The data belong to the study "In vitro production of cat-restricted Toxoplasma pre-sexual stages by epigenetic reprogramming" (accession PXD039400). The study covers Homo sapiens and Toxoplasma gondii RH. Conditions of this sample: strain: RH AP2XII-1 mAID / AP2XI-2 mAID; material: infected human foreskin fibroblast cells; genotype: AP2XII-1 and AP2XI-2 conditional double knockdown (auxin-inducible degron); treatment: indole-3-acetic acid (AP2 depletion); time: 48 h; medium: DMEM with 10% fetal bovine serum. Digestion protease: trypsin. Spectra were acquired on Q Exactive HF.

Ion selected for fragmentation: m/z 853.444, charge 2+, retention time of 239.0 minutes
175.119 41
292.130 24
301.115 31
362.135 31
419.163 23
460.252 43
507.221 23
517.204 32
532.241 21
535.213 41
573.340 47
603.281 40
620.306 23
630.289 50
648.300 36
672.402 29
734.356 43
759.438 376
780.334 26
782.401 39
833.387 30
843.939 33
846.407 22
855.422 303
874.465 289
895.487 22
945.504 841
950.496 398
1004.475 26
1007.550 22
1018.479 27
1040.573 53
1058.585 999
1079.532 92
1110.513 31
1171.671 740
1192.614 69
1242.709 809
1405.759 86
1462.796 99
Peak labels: 175.119 -> y1; 292.130 -> internal AGY; 301.115 -> b4; 460.252 -> y4; 507.221 -> a6; 517.204 -> b6-H2O; 535.213 -> b6; 573.340 -> y5; 620.306 -> a7; 630.289 -> b7-H2O; 648.300 -> b7; 672.402 -> y6; 759.438 -> y7; 874.465 -> y8; 945.504 -> y9; 1040.573 -> y10-H2O; 1058.585 -> y10; 1171.671 -> y11; 1242.709 -> y12; 1462.796 -> y14
Top hit: DGAGYALLADSVLAVDR (high, 99%)
Elemental formula: C74H120N20O26
Calculated monoisotopic mass: 1704.8683 Da
Matched intensity: 77%
Bond coverage: 12 of 16
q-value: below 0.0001
Residues whose order the peaks leave open: D1-A3, A14-D16